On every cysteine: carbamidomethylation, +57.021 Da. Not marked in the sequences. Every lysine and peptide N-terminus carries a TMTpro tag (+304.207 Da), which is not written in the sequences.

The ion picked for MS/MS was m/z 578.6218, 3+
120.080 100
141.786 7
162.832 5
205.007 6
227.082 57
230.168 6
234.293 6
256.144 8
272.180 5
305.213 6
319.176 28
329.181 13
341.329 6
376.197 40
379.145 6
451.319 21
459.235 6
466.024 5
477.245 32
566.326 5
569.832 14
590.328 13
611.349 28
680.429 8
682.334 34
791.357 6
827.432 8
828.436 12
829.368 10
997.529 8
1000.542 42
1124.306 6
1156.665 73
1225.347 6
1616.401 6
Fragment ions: 451.319 -> y1 +K | 611.349 -> y2 +C | 682.334 -> b3 +DFD | 829.368 -> b4 +M[+15.9949] | 120.080 -> imm(F) | 305.213 -> cleaved tag
Interpretation: DFDM[+15.9949]FFCK
Estimated confidence: highly likely
Mods: oxidation on M4
Theoretical neutral mass: 1732.8450 Da
Mass error: -0.8 ppm
Bond coverage: 4 of 7
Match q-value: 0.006

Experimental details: Proteolysis: trypsin. The instrument was Orbitrap Exploris 480. Processing: isotope clusters collapsed and converted to charge 1; other peaks left as measured.